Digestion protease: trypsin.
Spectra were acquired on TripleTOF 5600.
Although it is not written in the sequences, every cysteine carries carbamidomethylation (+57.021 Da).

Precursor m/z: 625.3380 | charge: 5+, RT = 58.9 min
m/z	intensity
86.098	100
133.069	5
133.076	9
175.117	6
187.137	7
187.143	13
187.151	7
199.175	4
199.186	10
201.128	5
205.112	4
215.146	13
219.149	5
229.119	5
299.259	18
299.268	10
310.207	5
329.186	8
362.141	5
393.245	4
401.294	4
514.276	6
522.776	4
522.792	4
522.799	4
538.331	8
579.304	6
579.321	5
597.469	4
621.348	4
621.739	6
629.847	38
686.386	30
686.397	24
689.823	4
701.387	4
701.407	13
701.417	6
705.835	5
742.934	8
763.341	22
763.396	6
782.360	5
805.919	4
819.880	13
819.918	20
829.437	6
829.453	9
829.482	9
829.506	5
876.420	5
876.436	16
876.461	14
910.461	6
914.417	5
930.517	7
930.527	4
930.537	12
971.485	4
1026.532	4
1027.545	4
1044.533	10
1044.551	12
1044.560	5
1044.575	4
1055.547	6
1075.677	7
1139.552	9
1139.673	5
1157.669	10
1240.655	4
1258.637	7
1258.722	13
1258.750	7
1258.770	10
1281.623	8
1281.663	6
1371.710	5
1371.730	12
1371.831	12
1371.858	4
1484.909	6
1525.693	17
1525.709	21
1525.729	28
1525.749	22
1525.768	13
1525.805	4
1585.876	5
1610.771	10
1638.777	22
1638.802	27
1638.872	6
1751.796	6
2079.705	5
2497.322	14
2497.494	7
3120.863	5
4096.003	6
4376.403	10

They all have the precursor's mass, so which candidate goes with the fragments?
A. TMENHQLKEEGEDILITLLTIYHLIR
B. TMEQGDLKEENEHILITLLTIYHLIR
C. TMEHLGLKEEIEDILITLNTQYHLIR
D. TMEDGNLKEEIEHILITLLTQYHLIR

Option: C; peptide: TMEHLGLKEEIEDILITLNTQYHLIR. The number of matched b and y ions is 4 for A, 4 for B, 17 for C and 6 for D.

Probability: 99%
Fragment annotation: L/I immonium at 86.098 | y10++ at 629.847 | y11++ at 686.386 | b13 at 1525.729 | b14 at 1638.802 | b14++ at 819.918 | b15++ at 876.436 | y5 at 701.407 | y6 at 829.482 | y12++ at 742.934 | y7 at 930.517 | y1 at 175.117 | p-H2O^5 at 621.739 | y8-NH3++ at 514.276 | b11 at 1281.663 | y8 at 1044.560 | b3 at 362.141 | y9++ at 579.321 | y10-H2O at 1240.655 | y8-H2O at 1026.532 | y8-NH3 at 1027.545 | y8++ at 522.776 | y3 at 401.294